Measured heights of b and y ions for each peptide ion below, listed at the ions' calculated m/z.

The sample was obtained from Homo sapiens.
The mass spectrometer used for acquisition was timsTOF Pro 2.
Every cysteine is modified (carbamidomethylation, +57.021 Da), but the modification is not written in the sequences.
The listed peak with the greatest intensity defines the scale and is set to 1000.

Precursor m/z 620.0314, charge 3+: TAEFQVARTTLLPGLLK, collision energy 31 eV
843.50   1000 "y15++"
705.45   785 "y13++"
264.18   772 "y5++"
879.02   772 "y16++"
502.76   712 "b9++"
778.98   665 "y14++"
641.42   593 "y12++"
556.36   575 "y10++"
527.36   551 "y5"
302.13   533 "b3"
591.88   491 "y11++"
260.20   353 "y2"
1105.56   299 "b10"
1218.65   293 "b11"
747.37   258 "b7"
753.52   240 "y7"
903.47   54 "b8"

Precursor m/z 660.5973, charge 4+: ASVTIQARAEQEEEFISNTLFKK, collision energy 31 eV
475.79   1000 "y8++"
422.28   975 "y3"
359.19   763 "b4"
771.87   754 "b14++"
258.14   737 "b3"
1084.55   729 "y18++"
1155.61   644 "b11"
535.36   551 "y4"
837.48   491 "y7"
1002.49   483 "b18++"
950.57   449 "y8"
1191.62   365 "y20++"

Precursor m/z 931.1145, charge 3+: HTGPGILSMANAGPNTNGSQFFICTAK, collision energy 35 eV
479.23   1000 "y4"
792.88   663 "y14++"
760.37   651 "b16++"
1207.59   612 "b13"
856.91   583 "y16++"
575.79   572 "b12++"
821.39   569 "y15++"
1150.57   491 "b12"
592.31   487 "y5"
1158.56   459 "y10"
739.38   402 "y6"
563.29   394 "b6"
965.49   370 "b10"
604.30   367 "b13++"
1157.06   359 "b23++"
1079.53   349 "b11"
817.39   339 "b17++"
1100.52   331 "b22++"
894.45   330 "b9"
953.45   328 "b20++"
1014.51   324 "y8"
676.38   311 "b7"
1026.98   292 "b21++"
483.25   276 "b10++"
319.20   271 "y3"
1272.60   270 "y11"
540.27   249 "b11++"
845.90   242 "b18++"
913.93   237 "y17++"
239.11   226 "b2"
1058.48   214 "y20++"
687.33   213 "y12++"
886.45   199 "y7"
763.41   191 "b8"
1101.54   184 "y9"
889.42   158 "b19++"
1323.12   156 "b26++"
282.15   154 "b6++"
949.45   151 "y18++"
1277.11   127 "y25++"
551.27   114 "y9++"
636.81   113 "y11++"
1418.68   111 "b15"
218.15   108 "y2"
744.35   104 "y13++"
579.78   103 "y10++"
370.19   103 "y6++"
507.76   99 "y8++"
652.82   95 "b14++"
1237.07   95 "b24++"
1287.60   84 "b25++"
296.14   79 "b3"
382.21   79 "b8++"
447.73   76 "b9++"
1171.57   75 "y22++"
1014.97   74 "y19++"
1641.77   72 "y15"
1373.65   66 "y12"
1584.75   60 "y14"
450.21   59 "b5"
1304.64   55 "b14"
240.12   55 "y4++"
709.85   53 "b15++"
1115.03   51 "y21++"
1248.60   47 "y24++"
393.19   45 "b4"
1487.69   17 "y13"
1519.73   15 "b16"
443.73   7 "y7++"

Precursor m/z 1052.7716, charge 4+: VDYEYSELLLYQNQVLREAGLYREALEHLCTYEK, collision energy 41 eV
941.46   1000 "y15++"
757.30   778 "b6"
1392.65   778 "y11"
1112.51   682 "b9"
976.98   600 "y16++"
507.21   578 "b4"
999.43   578 "b8"
670.27   504 "b5"
1516.72   467 "b12"
950.44   370 "y7"
1388.66   355 "b11"
886.35   74 "b7"

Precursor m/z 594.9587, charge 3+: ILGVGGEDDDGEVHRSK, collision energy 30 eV
835.39   1000 "y16++"
700.81   678 "y13++"
1400.60   583 "y13"
778.85   555 "y15++"
390.25   536 "y3"
672.29   450 "y12++"
812.44   327 "y7"
626.37   294 "y5"
1157.50   270 "b12"
527.30   232 "y4"
750.34   204 "y14++"
927.46   185 "y8"

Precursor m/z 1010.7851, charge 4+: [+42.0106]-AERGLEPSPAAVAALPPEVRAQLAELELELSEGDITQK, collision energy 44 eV
646.34   1000 "b13++"
698.35   750 "b6"
681.85   647 "b14++"
738.40   611 "b15++"
1121.56   552 "b11"
1339.72   548 "y24++"
1283.68   516 "b25++"
525.76   488 "b10++"
1027.56   440 "b20++"
561.28   433 "b11++"
1050.52   428 "b10"
1121.60   428 "y20++"
489.30   421 "y4"
661.35   421 "y6"
610.82   417 "b12++"
376.22   413 "y3"
1340.23   409 "b26++"
1461.29   393 "b28++"
795.40   373 "b7"
1063.07   361 "b21++"
285.16   357 "b5++"
1460.29   349 "y27++"
1404.75   333 "b27++"
882.43   325 "b8"
1283.17   325 "y23++"
979.48   294 "b9"
275.17   286 "y2"
399.20   274 "b3"
877.43   270 "y8"
1362.70   266 "b14"
604.33   258 "y5"
1220.63   250 "b12"
569.30   234 "b5"
1475.79   210 "b15"
1119.55   206 "y10"
990.51   202 "y9"
1579.85   182 "y30++"
790.39   135 "y7"
1361.68   115 "y12"
786.92   36 "b16++"
1375.23   36 "y25++"

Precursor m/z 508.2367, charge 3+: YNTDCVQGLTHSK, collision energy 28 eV
642.36   1000 "y6"
623.30   623 "y11++"
680.32   594 "y12++"
472.25   550 "y4"
321.68   514 "y6++"
753.29   482 "b6"
770.42   446 "y7"
379.16   394 "b3"
278.11   361 "b2"
869.48   317 "y8"
572.77   261 "y10++"
585.34   261 "y5"
1144.54   233 "y10"
371.20   229 "y3"
494.19   229 "b4"
654.22   217 "b5"
1029.51   189 "y9"
515.26   84 "y9++"

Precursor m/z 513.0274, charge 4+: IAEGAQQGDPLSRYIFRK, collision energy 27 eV
740.41   1000 "y12++"
676.38   894 "y11++"
590.35   599 "y9++"
662.34   386 "b13++"
371.19   375 "b4"
726.43   323 "y5"
442.23   320 "b5"
868.47   316 "y15++"
804.44   305 "y13++"
570.29   283 "b6"
485.29   276 "y7++"
839.95   228 "y14++"
698.35   213 "b7"
647.87   140 "y10++"
541.83   59 "y8++"

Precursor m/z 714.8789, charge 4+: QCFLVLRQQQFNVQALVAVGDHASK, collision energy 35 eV
784.39   1000 "y8"
713.36   525 "y7"
357.18   468 "y7++"
883.46   389 "y9"
614.29   355 "y6"
781.90   344 "b12++"
442.24   318 "y4"
392.70   302 "y8++"
436.16   265 "b3"
1067.58   254 "y11"
557.27   252 "y5"
930.98   207 "b15++"
996.55   203 "y10"
704.88   196 "y14++"
498.78   187 "y10++"
831.43   181 "b13++"
549.25   179 "b4"
651.34   179 "b10++"
587.31   176 "b9++"
534.30   172 "y11++"
648.32   148 "b5"
778.41   137 "y15++"
289.10   130 "b2"
724.88   130 "b11++"
1408.75   106 "y14"
598.33   99 "y12++"
1045.56   84 "b8"
895.46   82 "b14++"
1195.64   60 "y12"
442.24   55 "y9++"

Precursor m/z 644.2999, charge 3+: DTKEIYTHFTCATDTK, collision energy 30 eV
857.91   1000 "y14++"
793.86   755 "y13++"
729.34   728 "y12++"
796.35   667 "y7"
842.37   566 "b14++"
494.74   526 "b8++"
474.22   439 "b4"
472.21   437 "y8++"
695.30   379 "y6"
535.27   363 "y5"
618.80   356 "b10++"
943.42   319 "y8"
345.18   310 "b3"
248.16   286 "y2"
568.27   284 "b9++"
540.74   282 "y9++"
672.80   282 "y11++"
734.33   259 "b12++"
591.27   247 "y10++"
750.37   247 "b6"
698.81   238 "b11++"
784.86   233 "b13++"
851.41   222 "b7"
1344.59   222 "y11"
587.30   189 "b5"
988.47   185 "b8"
1080.48   185 "y9"
1236.59   162 "b10"
1135.54   157 "b9"
464.24   118 "y4"
892.89   21 "b15++"

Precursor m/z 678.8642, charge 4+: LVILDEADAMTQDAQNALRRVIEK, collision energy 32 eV
821.46   1000 "y14++"
649.39   987 "y11++"
706.90   971 "y12++"
869.46   916 "b8"
980.01   848 "y17++"
922.49   570 "y16++"
770.93   561 "y13++"
326.24   548 "b3"
1137.56   502 "y20++"
1015.53   498 "y18++"
213.16   477 "b2"
886.98   414 "y15++"
554.35   401 "b5"
1071.54   367 "b10"
1194.10   338 "y21++"
613.87   325 "y10++"
683.40   321 "b6"
984.63   300 "y8"
439.33   253 "b4"
1080.05   240 "y19++"
940.50   194 "b9"
754.43   186 "b7"
1297.77   156 "y11"

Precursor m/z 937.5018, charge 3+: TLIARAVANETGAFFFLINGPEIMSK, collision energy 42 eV
761.39   1000 "y7"
875.43   915 "y8"
855.45   707 "b16++"
708.39   637 "b14++"
988.51   536 "y9"
796.50   387 "b8"
1415.76   320 "b14"
704.36   315 "y6"
234.14   309 "y2"
771.90   302 "y13++"
781.92   300 "b15++"
1140.64   291 "b11"
570.82   268 "b11++"
1102.60   268 "b21++"
599.33   266 "b12++"
968.54   257 "b18++"
1101.60   257 "y10"
634.85   252 "b13++"
624.84   250 "y11++"
555.36   223 "b5"
1197.66   223 "b12"
725.47   219 "b7"
1025.56   219 "b19++"
912.00   191 "b17++"
365.19   189 "y3"
1054.07   187 "b20++"
698.37   178 "y12++"
455.78   176 "b9++"
1268.70   162 "b13"
1039.59   137 "b10"
1248.67   133 "y11"
478.27   131 "y4"
1542.80   131 "y13"
1562.83   126 "b15"
1395.73   119 "y12"
910.55   23 "b9"

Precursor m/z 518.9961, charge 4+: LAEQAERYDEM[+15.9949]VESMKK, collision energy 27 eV
716.33   1000 "y11++"
638.28   963 "y10++"
780.86   896 "y12++"
538.75   843 "b9++"
493.28   828 "y4"
721.39   679 "y6"
642.31   664 "b6"
816.37   620 "y13++"
622.32   604 "y5"
603.28   522 "b10++"
513.27   492 "b5"
868.43   246 "y7"
1352.58   224 "b11"
275.21   67 "y2"